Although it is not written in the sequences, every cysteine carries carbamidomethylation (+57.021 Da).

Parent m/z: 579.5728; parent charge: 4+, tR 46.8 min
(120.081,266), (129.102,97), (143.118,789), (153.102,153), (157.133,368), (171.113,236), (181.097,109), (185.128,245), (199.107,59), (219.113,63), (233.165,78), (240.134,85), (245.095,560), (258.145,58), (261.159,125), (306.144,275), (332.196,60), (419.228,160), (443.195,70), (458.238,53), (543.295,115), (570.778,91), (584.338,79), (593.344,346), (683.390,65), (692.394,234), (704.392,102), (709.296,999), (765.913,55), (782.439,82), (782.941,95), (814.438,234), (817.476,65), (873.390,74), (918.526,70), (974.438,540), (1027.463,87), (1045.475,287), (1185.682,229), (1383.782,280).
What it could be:
1) GISAFLVPM[Oxidation]PTPGLTLGKKEDK 90%
PTMs: oxidation on M9
Theoretical neutral mass: 2314.2607 Da
Matched intensity: 67%
Bond coverage: 9 of 21
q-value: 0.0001
Taxon: Homo sapiens
Precursor neutral mass: 2314.262 Da
Annotated peaks:
y6 704.39
y7 817.48
y8 918.53
y11 1185.68
y11++ 593.34
y13 1383.78
y13++ 692.39
y14++ 765.91
y15++ 814.44
y15+++ 543.30
b2 171.11
b3 258.15
y1-H2O 129.10
y11-H2O++ 584.34
y13-H2O++ 683.39
y15-CH4SO++ 782.44
b2-H2O 153.10
b3-H2O 240.13
b5-H2O 458.24
a2 143.12
int(PT-H2O) 181.10
int(PT) 199.11
int(AF) 219.11
int(FL-CO) 233.17
int(PM[Oxidation]) 245.10
int(FL) 261.16
int(SAF) 306.14
int(AFL) 332.20
int(ISAF) 419.23
int(PM[Oxidation]PT) 443.20
immonium F 120.08
y15-CH4SO++ iso1 782.94

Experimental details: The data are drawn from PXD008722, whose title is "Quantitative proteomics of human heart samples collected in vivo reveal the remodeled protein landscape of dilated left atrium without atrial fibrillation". The biological source of the sample is Homo sapiens. Sample conditions: material: right atrium biopsy; clinical group: mitral valve regurgitation; fraction: 6. The peptides result from digestion with trypsin. These are HCD spectra acquired on Q Exactive.